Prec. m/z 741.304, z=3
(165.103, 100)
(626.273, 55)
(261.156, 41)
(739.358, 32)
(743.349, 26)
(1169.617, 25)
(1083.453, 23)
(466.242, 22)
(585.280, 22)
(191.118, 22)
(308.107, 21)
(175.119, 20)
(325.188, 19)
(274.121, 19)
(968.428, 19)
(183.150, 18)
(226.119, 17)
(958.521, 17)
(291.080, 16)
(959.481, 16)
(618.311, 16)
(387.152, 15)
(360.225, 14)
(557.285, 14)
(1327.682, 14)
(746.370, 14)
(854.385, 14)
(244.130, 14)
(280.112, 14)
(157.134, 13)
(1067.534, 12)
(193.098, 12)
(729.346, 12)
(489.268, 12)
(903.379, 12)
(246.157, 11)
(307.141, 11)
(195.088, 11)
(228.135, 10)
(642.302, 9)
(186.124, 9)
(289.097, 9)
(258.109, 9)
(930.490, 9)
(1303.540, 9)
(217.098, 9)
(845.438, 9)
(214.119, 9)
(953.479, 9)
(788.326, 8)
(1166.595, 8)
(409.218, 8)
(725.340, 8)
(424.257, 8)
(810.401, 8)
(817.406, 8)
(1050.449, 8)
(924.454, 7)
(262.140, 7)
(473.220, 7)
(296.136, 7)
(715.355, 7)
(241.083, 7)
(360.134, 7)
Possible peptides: {"LC(+57.02)QAAEDMGYDNDIC(+57.02)GYAR": "99%"}
Matched intensity: 27%
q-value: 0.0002
From protein: R-phenyllactate dehydratase, medium subunit (fldB, D5RC20)
Protein positions: 85-103
Organism: Fusobacterium nucleatum
Precursor neutral mass: 2220.890 Da
Order not fixed by the main ion series: L1-C2, Q3-A4, A5-D7, G9-Y10
Peaks accounted for: 175.119 y1 +R, 246.157 y2 +A, 409.218 y3 +Y, 466.242 y4 +G, 626.273 y5 +C(+57.02), 739.358 y6 +I, 854.385 y7 +D, 968.428 y8 +N, 1083.453 y9 +D, 1303.540 y11 +GY, 274.121 b2 +LC(+57.02), 473.220 b4 +QA, 788.326 b7 +AED, 360.134 int(C(+57.02)QA), 387.152 int(AAED)
Further peaks fit a co-eluting peptide: FC(+57.02)GGGYLHGTPINVQEEVNK/3 at m/z 740.36, with 261.156 y2, 308.107 b2, 360.225 y3, 489.268 y4, 618.311 y5, 746.370 y6, 845.438 y7, 959.481 y8, 1050.449 b10, 1169.617 y10, 1327.682 y12

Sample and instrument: organism=Fusobacterium nucleatum subsp. nucleatum ATCC 23726. Proteolytic enzyme: trypsin. Instrument: Orbitrap Fusion, HCD.